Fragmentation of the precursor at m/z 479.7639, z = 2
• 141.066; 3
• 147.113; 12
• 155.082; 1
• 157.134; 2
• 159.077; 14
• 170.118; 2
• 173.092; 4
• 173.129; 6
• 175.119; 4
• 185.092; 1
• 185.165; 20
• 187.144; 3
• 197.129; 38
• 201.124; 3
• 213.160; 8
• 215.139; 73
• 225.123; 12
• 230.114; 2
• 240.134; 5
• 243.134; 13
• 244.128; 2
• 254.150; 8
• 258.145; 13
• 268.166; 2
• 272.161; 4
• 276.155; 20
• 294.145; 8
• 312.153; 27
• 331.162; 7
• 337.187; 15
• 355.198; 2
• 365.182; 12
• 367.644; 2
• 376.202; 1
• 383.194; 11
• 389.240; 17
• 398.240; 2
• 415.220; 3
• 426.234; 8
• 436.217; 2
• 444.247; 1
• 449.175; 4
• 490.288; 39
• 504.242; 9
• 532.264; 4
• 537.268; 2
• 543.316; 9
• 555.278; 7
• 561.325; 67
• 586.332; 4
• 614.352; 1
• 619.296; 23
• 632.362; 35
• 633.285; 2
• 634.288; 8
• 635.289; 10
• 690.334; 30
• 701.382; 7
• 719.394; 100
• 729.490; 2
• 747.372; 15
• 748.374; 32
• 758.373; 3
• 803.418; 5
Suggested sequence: EKSAGPEIK
How sure: 90%
Modified residues: none
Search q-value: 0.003
Observed mass: 957.513 Da
Marked peaks: y1 147.113, y3 389.240, y5 543.316, y5 2+ 272.161, y6 614.352, y7 701.382, b2 258.145, b2-H2O 240.134

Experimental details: Sample source (organism): Mus musculus. The peptides result from digestion with trypsin. Data were collected on Q Exactive HF. These are deconvoluted peaks, so an ion of higher charge, the precursor included, can appear at its 1+ m/z.